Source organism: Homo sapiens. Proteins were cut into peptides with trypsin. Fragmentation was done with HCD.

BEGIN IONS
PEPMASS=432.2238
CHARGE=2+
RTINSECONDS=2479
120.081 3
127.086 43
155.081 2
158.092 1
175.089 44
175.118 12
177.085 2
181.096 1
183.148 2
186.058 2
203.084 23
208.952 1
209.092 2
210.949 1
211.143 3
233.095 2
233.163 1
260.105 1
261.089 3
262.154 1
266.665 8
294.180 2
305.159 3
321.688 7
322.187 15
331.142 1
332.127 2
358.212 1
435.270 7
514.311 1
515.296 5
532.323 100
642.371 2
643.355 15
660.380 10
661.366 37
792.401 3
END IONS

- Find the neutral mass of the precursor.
  By the relation M = (m/z − 1.00728) × 2, M is 862.433 Da.

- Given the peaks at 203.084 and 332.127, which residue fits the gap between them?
  Measured gap 129.043 versus residue mass 129.043: a match to glutamine (Q) with deamidation.

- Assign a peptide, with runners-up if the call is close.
  AMQ[Deamidated]PLFR
Conf.: 0.99

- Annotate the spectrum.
  532.323 y4
175.089 a2
661.366 y5
203.084 b2
322.187 y2
175.118 y1
266.665 y4 2+
435.270 y3
515.296 y4-NH3
305.159 y2-NH3
261.089 int MQ[Deamidated]
792.401 y6
211.143 int PL
120.081 F immonium
233.095 int MQ[Deamidated]-CO
332.127 b3
183.148 int PL-CO
358.212 int PLF
158.092 y1-NH3
514.311 y4-H2O

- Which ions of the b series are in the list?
  b2 and b3.

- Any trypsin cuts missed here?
  No missed cleavages.

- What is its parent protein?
  Thioredoxin domain-containing protein 3 (NME8, Q8N427), residues 44 to 50.

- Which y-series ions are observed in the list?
  y1, y2, y3, y4, y5 and y6.